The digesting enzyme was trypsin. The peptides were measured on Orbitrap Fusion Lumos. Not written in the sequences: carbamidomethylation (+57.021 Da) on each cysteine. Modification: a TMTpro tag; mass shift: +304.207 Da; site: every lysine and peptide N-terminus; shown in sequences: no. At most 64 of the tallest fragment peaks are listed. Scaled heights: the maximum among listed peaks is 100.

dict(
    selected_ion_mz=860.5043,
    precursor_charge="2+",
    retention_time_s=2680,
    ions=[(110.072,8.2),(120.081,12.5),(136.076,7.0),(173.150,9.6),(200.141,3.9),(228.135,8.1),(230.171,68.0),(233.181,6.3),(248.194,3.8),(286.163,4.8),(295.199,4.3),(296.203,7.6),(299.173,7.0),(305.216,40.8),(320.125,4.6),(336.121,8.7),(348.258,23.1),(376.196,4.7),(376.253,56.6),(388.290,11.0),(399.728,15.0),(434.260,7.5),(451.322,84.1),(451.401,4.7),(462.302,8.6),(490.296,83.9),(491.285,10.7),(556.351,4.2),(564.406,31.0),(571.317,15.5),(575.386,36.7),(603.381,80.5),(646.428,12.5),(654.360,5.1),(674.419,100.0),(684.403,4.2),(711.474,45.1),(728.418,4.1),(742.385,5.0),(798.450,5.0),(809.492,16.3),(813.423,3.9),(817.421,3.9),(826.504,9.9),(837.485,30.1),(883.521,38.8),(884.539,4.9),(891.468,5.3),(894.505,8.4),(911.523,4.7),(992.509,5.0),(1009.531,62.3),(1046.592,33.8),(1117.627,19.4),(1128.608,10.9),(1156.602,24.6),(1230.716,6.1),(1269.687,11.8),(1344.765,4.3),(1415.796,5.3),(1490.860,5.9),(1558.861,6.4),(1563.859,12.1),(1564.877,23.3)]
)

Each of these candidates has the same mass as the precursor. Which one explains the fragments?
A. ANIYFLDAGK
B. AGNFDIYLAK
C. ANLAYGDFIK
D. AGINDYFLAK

The answer is C. Count of matched b and y ions: 8 for A, 4 for B, 18 for C and 4 for D.

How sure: 99%
Annotation: 451.322 [y1] | 564.406 [y2] | 711.474 [y3] | 826.504 [y4] | 883.521 [y5] | 1046.592 [y6] | 1117.627 [y7] | 1230.716 [y8] | 1344.765 [y9] | 376.253 [b1] | 490.296 [b2] | 603.381 [b3] | 674.419 [b4] | 837.485 [b5] | 894.505 [b6] | 1009.531 [b7] | 1156.602 [b8] | 1269.687 [b9] | 992.509 [b7-17] | 348.258 [a1] | 462.302 [a2] | 575.386 [a3] | 646.428 [a4] | 809.492 [a5] | 1128.608 [a8] | 200.141 [int NL-28] | 228.135 [int NL] | 299.173 [int NLA] | 320.125 [int GDF] | 336.121 [int YGD] | 120.081 [imm F] | 136.076 [imm Y] | 305.216 [tag ion]